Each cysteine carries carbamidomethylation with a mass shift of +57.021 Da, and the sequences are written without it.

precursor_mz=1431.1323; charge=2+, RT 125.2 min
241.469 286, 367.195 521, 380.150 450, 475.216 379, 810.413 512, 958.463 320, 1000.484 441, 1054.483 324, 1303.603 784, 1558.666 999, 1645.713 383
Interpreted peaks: 367.195: y3 +GYK, 810.413: y7, 1054.483: y9 +ED, 1558.666: y13, 1000.484: b8, 1303.603: b11 +STD, 475.216: b4-H2O
Leading candidate: DYTIWLAHSTDPEDYEDGCILGYK
Estimated confidence: 0.90
Precursor mass error: -1.3 ppm
Intensity explained: 73%
Backbone bonds with an ion: 5 of 23
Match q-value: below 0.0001

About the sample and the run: Sample origin: Homo sapiens. The peptides come from proteins digested with trypsin. Spectra from Orbitrap Fusion Lumos.